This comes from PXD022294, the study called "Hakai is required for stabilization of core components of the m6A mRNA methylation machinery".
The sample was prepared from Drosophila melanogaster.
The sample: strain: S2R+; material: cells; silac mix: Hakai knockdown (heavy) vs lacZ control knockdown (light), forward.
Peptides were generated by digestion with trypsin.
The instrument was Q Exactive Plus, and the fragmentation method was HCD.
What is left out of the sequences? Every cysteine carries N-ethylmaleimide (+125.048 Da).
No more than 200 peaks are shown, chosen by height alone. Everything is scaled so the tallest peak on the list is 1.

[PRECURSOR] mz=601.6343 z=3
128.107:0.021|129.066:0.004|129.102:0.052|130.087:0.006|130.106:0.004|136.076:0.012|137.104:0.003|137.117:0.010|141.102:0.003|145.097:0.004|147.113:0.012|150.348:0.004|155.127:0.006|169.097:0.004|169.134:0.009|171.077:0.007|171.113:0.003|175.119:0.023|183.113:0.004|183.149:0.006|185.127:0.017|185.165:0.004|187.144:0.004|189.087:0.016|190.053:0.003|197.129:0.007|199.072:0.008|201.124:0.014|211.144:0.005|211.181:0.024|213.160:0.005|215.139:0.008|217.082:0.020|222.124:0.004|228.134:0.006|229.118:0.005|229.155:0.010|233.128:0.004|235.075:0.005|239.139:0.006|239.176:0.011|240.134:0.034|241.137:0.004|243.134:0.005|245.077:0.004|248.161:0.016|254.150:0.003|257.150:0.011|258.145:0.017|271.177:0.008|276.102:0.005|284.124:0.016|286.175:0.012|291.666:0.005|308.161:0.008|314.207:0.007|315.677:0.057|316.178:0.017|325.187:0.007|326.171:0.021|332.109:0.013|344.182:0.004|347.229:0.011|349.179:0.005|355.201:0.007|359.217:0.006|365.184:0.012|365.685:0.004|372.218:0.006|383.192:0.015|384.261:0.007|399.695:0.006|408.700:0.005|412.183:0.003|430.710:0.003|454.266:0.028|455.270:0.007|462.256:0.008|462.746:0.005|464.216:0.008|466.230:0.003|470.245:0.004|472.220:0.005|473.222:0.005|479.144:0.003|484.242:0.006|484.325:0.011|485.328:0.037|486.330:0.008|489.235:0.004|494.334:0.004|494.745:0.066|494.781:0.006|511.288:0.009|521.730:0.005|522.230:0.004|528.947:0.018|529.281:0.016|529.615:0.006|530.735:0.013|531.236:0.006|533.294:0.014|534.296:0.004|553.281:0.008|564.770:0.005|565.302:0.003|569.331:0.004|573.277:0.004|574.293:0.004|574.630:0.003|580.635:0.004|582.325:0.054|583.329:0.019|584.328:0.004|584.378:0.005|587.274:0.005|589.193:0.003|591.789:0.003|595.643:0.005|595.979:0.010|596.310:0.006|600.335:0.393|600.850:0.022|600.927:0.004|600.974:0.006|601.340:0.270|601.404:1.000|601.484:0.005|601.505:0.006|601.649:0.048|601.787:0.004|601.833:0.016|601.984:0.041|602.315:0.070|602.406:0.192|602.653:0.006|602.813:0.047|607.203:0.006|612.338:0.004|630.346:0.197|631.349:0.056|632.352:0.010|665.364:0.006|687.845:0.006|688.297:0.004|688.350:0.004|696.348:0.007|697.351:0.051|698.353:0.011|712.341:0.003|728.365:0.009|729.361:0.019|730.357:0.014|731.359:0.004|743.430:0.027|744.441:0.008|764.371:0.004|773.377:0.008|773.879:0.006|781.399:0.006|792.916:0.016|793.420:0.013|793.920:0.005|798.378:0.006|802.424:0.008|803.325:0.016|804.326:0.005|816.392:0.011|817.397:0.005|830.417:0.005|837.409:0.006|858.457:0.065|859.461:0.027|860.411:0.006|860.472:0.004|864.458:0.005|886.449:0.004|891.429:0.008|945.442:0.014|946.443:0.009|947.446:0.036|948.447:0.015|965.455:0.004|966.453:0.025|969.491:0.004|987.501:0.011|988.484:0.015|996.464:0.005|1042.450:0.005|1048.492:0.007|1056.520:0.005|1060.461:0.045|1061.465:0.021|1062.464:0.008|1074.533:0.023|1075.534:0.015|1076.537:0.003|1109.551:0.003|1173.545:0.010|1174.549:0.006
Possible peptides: {"KEPVGAM(ox)SEDLPADVTK": 0.99}
Formula: C76H127N19O29S; Theoretical neutral mass: 1801.8768 Da; Precursor mass error: +2.4 ppm; Intensity explained: 31%; Cleavages seen: 15 of 16; Protein: serine--tRNA ligase (SerRS, Q9VQL1); Species: Drosophila melanogaster; Precursor neutral mass: 1801.881 Da
Fragment assignments: 129.066 = int. GA, 129.102 = y1-H2O+, 130.087 = y1-NH3+, 130.106 = y1-H2O+ isotope, 147.113 = y1+, 169.097 = b3-H2O++, 169.134 = int. PV-CO, 183.113 = int. VT-H2O, 183.149 = int. LP-CO, 189.087 = int. SE-CO, 197.129 = int. PV, 199.072 = int. SE-H2O, 201.124 = int. VT, 211.144 = int. LP, 217.082 = int. SE, 228.134 = int. VGA, 229.118 = int. DL, 235.075 = int. M(ox)S, 240.134 = b2-H2O+, 241.137 = b2-H2O+ isotope, 245.077 = int. ED, 248.161 = y2+, 254.150 = int. PVG, 258.145 = b2+, 276.102 = int. GAM(ox), 284.124 = int. PAD, 291.666 = b6++, 308.161 = int. EPV-H2O, 315.677 = y6++, 316.178 = y6++ isotope, 325.187 = int. PVGA, 326.171 = int. EPV, 332.109 = int. SED, 347.229 = y3+, 355.201 = b3+, 365.184 = b7++, 365.685 = b7++ isotope, 372.218 = y7++, 383.192 = int. EPVG, 399.695 = b8-H2O++, 408.700 = b8++, 454.266 = b4+, 455.270 = b4+ isotope, 462.256 = y4+, 464.216 = b9-H2O++, 472.220 = int. PVGAM(ox), 479.144 = int. M(ox)SED, 484.242 = int. PADVT, 511.288 = b5+, 521.730 = b10-H2O++, 522.230 = b10-H2O++ isotope, 530.735 = b10++, 531.236 = b10++ isotope, 533.294 = y5+, 534.296 = y5+ isotope, 565.302 = b6-NH3+, 582.325 = b6+, 583.329 = b6+ isotope, 584.328 = b6+ 2nd isotope, 587.274 = b11++, 612.338 = y6-H2O+, 630.346 = y6+, 631.349 = y6+ isotope, 632.352 = y6+ 2nd isotope, 665.364 = b7-CH4SO+, 712.341 = b7-NH3+, 729.361 = b7+, 730.357 = b7+ isotope, 731.359 = b7+ 2nd isotope, 743.430 = y7+, 764.371 = y15-H2O++, 773.377 = y15++, 773.879 = y15++ isotope, 798.378 = b8-H2O+, 816.392 = b8+, 817.397 = b8+ isotope, 858.457 = y8+, 859.461 = y8+ isotope, 860.472 = y8+ 2nd isotope, 945.442 = b9+, 946.443 = b9+ isotope, 969.491 = y9-H2O+, 987.501 = y9+, 996.464 = b10-CH4SO+, 1042.450 = b10-H2O+, 1056.520 = y10-H2O+, 1060.461 = b10+, 1061.465 = b10+ isotope, 1062.464 = b10+ 2nd isotope, 1074.533 = y10+, 1075.534 = y10+ isotope, 1076.537 = y10+ 2nd isotope, 1109.551 = b11-CH4SO+, 1173.545 = b11+, 1174.549 = b11+ isotope